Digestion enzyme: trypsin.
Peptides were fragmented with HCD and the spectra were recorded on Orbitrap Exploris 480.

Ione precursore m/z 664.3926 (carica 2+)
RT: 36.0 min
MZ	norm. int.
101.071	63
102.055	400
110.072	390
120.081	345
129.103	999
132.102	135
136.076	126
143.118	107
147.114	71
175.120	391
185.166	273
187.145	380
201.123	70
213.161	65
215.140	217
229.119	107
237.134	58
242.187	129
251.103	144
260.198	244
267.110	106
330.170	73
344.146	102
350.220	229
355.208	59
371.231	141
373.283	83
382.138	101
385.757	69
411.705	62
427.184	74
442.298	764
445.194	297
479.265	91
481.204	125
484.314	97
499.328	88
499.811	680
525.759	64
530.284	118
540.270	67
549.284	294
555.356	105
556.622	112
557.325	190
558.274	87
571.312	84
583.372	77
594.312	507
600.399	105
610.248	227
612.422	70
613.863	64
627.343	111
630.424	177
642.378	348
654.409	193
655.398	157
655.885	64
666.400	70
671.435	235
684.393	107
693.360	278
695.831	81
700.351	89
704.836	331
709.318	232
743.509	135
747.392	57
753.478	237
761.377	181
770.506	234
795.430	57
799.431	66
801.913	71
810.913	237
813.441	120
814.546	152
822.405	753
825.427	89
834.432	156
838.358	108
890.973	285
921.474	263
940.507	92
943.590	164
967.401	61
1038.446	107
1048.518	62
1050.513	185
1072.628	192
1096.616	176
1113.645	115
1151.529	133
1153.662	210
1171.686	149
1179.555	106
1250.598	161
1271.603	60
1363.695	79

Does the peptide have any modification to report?
No modifications to list.

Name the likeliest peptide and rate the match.
TLDDIVAAVVRR
Confidence: 99%
Other contenders: none

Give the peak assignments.
y1 (175.120); a2 (187.145); b2 (215.140); b3 (330.170); int. LDD (344.146); y7^2 (385.757); b4-H2O (427.184); y8^2 (442.298); b4 (445.194); y9^2 (499.811); a5 (530.284); b5-H2O (540.270); y10^2 (557.325); b5 (558.274); y5-NH3 (583.372); y5 (600.399); y11^2 (613.863); y6-NH3 (654.409); parent-NH3^2 (655.885); y6 (671.435); y7-NH3 (753.478); y7 (770.506); b8 (799.431); y10-NH3 (1096.616); y10 (1113.645); b11 (1153.662)
Looks chimeric with: IVHEDVEVEEALKEIKI (3+, m/z 665.04): y1 (132.102); b2 (213.161); y2 (260.198); b3 (350.220); y3 (373.283); b4 (479.265); y5 (630.424); b6 (693.360); y6 (743.509); y7 (814.546); b7 (822.405); b8 (921.474); y8 (943.590); b9 (1050.513); y9 (1072.628); b10 (1179.555); b11 (1250.598)